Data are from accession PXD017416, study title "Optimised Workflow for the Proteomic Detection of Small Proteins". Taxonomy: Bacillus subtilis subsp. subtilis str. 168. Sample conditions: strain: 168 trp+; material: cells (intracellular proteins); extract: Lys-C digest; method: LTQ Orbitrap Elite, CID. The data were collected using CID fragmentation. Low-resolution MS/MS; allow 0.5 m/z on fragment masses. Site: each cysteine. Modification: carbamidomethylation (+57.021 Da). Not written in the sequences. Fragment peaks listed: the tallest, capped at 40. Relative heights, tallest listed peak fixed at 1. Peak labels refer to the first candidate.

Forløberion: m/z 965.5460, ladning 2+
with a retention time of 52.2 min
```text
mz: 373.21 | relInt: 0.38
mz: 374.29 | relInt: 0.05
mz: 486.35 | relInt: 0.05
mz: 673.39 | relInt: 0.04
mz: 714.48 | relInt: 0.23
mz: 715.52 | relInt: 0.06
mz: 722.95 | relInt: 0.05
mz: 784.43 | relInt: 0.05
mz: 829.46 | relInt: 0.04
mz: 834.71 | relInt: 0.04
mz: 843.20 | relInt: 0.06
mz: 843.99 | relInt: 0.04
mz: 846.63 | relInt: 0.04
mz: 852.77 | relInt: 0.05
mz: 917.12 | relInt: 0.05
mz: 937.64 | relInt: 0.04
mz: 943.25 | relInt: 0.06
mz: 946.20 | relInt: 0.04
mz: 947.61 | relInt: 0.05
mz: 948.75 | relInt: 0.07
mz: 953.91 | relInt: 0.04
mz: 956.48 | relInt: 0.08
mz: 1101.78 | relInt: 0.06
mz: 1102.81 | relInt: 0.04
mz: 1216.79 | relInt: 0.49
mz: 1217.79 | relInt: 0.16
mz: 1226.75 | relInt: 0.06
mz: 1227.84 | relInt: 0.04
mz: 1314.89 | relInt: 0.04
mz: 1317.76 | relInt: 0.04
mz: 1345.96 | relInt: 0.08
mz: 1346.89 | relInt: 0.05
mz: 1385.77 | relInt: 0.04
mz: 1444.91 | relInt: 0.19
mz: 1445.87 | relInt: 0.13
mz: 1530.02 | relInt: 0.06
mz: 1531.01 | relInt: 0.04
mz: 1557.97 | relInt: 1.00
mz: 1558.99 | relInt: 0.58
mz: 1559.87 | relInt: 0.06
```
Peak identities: 373.21 y3 | 486.35 y4 | 714.48 y6 | 829.46 y7 | 852.77 y14++ | 1101.78 b9 | 1216.79 b10 | 1345.96 b11 | 1444.91 b12 | 1557.97 b13 | 1317.76 a11 | 1530.02 a13 | 374.29 y3 isotope | 715.52 y6 isotope | 1102.81 b9 isotope | 1217.79 b10 isotope | 1346.89 b11 isotope | 1445.87 b12 isotope | 1558.99 b13 isotope
Peptide call: LILETIRYVDEVIPEK (prob. 0.90)
Modified residues: none | Elemental formula: C89H148N20O27 | Calculated monoisotopic mass: 1929.0823 Da | Bonds covered: 6 of 15 | Precursor neutral mass: 1929.077 Da